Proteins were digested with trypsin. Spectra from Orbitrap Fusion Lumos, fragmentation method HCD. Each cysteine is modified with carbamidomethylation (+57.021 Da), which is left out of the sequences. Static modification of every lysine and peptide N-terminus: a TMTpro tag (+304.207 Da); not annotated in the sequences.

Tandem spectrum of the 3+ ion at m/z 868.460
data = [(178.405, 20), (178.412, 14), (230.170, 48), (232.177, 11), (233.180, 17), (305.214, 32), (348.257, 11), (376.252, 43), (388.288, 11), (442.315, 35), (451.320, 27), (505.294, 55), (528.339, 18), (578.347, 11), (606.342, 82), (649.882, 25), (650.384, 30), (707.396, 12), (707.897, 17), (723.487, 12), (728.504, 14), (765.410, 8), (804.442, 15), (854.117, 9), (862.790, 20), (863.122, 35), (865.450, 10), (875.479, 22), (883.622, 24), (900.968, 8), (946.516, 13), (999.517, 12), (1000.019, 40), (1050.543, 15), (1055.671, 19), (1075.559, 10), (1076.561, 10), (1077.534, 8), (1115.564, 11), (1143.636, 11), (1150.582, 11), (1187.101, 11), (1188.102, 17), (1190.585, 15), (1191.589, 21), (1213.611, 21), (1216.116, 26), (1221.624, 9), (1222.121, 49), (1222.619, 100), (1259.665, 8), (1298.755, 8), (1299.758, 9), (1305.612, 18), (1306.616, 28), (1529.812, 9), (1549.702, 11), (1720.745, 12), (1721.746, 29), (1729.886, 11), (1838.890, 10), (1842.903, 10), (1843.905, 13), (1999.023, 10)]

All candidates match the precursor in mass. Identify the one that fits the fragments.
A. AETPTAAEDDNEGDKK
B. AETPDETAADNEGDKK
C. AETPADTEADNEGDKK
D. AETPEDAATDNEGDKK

A, that is, AETPTAAEDDNEGDKK.

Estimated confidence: 99%
Peak annotations: 305.214 (tag ion); 348.257 (a_1); 376.252 (b_1); 442.315 (y_2²⁺); 451.320 (y_1); 505.294 (b_2); 528.339 (y_4²⁺); 578.347 (a_3); 606.342 (b_3); 649.882 (y_6²⁺); 650.384 (y_6²⁺ M+1); 707.396 (y_7²⁺); 707.897 (y_7²⁺ M+1); 804.442 (b_5); 862.790 (precursor-NH3³⁺); 863.122 (precursor-NH3³⁺ M+1); 875.479 (b_6); 883.622 (y_2); 946.516 (b_7); 999.517 (y_13²⁺); 1055.671 (y_4); 1075.559 (b_8); 1076.561 (b_8 M+1); 1190.585 (b_9); 1191.589 (b_9 M+1); 1298.755 (y_6); 1299.758 (y_6 M+1); 1305.612 (b_10); 1306.616 (b_10 M+1); 1720.745 (b_14)